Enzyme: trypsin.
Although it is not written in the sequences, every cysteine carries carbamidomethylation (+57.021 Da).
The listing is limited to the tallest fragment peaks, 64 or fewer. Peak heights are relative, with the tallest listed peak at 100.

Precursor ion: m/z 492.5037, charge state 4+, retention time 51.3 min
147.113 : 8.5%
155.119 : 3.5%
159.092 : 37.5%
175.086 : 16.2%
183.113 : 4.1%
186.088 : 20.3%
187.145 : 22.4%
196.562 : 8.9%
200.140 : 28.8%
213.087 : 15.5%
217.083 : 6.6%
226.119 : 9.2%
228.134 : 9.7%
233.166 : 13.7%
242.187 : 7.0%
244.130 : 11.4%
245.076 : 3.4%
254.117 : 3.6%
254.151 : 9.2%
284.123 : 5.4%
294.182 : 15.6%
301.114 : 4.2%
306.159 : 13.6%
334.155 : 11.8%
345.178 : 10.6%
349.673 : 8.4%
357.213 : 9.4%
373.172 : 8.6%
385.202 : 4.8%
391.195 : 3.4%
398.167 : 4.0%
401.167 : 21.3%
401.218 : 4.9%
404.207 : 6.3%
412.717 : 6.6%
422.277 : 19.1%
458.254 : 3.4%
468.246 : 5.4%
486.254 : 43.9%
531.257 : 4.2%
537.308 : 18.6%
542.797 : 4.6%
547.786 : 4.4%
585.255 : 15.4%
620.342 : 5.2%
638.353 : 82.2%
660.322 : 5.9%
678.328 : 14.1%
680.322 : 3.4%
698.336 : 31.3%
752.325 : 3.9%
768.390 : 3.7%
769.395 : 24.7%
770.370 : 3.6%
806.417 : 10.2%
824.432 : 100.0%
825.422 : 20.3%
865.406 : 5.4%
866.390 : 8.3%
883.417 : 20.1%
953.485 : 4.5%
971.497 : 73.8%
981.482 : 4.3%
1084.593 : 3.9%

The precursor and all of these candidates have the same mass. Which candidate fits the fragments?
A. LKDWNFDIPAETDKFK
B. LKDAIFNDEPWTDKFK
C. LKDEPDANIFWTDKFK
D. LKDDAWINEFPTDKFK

The peptide is LKDEPDANIFWTDKFK (C). How many b and y ions match? 8 for A, 10 for B, 16 for C and 7 for D.

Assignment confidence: 0.99
Fragment annotation: y1 147.113, W immonium 159.092, int AN 186.088, int NI-CO 200.140, int PD 213.087, int TD 217.083, int NI 228.134, b2 242.187, int KD 244.130, int DE 245.076, int PDA 284.123, y2 294.182, int DAN 301.114, int FW-CO 306.159, int FW 334.155, int TDK 345.178, b6(2+) 349.673, b3 357.213, int KDE 373.172, int PDAN 398.167, y6-NH3(2+) 404.207, y6(2+) 412.717, y3 422.277, b4-H2O 468.246, b4 486.254, int WTDK 531.257, y4 537.308, y8(2+) 542.797, y5-H2O 620.342, y5 638.353, b6-H2O 680.322, b6 698.336, y6-H2O 806.417, y6 824.432, b8-H2O 865.406, b8-NH3 866.390, b8 883.417, y7-H2O 953.485, y7 971.497, y8 1084.593